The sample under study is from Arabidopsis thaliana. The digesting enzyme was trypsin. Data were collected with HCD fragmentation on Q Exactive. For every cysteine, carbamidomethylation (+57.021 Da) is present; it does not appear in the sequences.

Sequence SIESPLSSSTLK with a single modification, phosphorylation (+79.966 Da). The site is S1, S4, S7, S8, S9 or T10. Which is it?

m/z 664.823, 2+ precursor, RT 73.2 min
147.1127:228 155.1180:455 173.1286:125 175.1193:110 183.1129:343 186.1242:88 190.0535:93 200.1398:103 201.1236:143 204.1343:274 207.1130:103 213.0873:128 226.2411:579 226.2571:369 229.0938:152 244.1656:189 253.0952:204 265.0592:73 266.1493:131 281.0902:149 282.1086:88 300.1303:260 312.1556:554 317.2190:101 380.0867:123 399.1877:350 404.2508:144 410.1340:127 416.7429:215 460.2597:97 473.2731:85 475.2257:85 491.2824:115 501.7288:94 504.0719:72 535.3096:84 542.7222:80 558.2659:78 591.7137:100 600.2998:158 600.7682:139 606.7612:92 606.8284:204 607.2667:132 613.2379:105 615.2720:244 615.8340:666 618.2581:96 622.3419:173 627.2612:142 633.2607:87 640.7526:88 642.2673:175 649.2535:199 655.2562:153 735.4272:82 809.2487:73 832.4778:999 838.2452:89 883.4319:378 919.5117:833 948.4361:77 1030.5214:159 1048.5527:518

Modification at S1 explains b2 at 281.0902, y9 at 919.5117 and y10 at 1048.5527; modification at S4 does not. There is a fit between y8 at 832.4778, y9 at 919.5117 and y10 at 1048.5527 and S1, and none between y8 at 832.4778, y9 at 919.5117 and y10 at 1048.5527 and S7. There is a fit between y8 at 832.4778, y9 at 919.5117 and y10 at 1048.5527 and S1, and none between y8 at 832.4778, y9 at 919.5117 and y10 at 1048.5527 and S8. The modification lies on S1, hence S(+79.97)IESPLSSSTLK.

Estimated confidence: firm
Marked peaks:
ion	m/z
y1	147.1127
internal LS-CO	173.1286
b2-H3PO4	183.1129
internal LS	201.1236
a2	253.0952
b2	281.0902
b3-H3PO4	312.1556
b4-H3PO4	399.1877
b3	410.1340
y8^2	416.7429
y9^2	460.2597
y5	535.3096
parent-H3PO4^2	615.8340
y6	622.3419
y7	735.4272
y8	832.4778
y9	919.5117
y10	1048.5527